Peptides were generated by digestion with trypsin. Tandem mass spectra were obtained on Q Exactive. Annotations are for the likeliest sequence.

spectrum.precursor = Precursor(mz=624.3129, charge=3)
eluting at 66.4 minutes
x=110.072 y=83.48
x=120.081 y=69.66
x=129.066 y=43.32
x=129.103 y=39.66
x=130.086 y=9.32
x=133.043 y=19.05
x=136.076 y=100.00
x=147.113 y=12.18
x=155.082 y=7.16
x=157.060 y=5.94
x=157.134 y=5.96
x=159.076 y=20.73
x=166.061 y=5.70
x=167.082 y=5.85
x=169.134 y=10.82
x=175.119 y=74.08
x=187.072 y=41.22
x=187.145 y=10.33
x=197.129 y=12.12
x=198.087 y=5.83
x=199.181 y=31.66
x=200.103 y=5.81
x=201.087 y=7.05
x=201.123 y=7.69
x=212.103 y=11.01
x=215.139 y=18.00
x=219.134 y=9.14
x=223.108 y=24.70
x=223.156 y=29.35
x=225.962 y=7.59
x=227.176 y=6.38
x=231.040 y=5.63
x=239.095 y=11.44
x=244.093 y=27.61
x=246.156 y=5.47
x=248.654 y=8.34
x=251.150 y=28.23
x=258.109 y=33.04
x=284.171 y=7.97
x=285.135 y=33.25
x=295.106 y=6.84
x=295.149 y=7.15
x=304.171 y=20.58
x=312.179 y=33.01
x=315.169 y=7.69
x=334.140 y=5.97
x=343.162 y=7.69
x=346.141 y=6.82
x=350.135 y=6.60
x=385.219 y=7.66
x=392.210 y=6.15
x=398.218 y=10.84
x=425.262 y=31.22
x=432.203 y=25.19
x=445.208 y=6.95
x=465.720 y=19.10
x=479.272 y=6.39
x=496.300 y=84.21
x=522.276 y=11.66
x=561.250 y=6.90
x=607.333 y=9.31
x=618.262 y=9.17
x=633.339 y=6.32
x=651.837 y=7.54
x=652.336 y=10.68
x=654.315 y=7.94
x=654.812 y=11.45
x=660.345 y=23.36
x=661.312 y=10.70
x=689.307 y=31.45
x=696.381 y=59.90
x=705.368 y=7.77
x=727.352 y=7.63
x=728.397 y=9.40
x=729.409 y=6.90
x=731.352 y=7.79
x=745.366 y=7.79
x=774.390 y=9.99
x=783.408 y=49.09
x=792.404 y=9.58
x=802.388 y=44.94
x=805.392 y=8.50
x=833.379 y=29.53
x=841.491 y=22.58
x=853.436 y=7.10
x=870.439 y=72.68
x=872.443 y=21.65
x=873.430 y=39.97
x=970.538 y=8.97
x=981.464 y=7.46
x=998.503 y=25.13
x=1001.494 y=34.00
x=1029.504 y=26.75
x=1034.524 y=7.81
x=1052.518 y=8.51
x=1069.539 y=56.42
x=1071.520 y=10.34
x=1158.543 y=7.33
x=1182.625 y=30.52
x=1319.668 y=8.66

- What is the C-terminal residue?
  Arginine, i.e. R.

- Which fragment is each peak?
  175.119 → y1 +R
312.179 → y2 +H
425.262 → y3 +L
496.300 → y4 +A
248.654 → y4(2+)
696.381 → y6 +AE
783.408 → y7 +S
392.210 → y7(2+)
870.439 → y8 +S
998.503 → y9 +Q
1069.539 → y10 +A
1182.625 → y11 +I
660.345 → y12(2+) +H
129.066 → b2 +AG
258.109 → b3 +E
689.307 → b6 +FFH
802.388 → b7 +I
873.430 → b8 +A
1001.494 → b9 +Q
295.149 → y2-NH3
479.272 → y4-NH3
607.333 → y5-H2O
304.171 → y5-H2O(2+)
1052.518 → y10-NH3
651.837 → y12-NH3(2+)
661.312 → a6
774.390 → a7
159.076 → internal SA
187.072 → internal GE
200.103 → internal AQ
201.087 → internal AE
223.156 → internal HI-CO
251.150 → internal HI
285.135 → internal FH
334.140 → internal GEF
398.218 → internal FHI
432.203 → internal FFH
561.250 → internal EFFH
110.072 → Imm-H
120.081 → Imm-F
652.336 → y12-NH3(2+) iso1

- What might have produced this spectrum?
    AGEFFHIAQSSAEALHR	0.99

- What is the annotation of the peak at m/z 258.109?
  m/z 258.109 is b3: the first 3 residues (AGE), charge 1+.

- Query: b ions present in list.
  b2, b3, b6, b7, b8 and b9.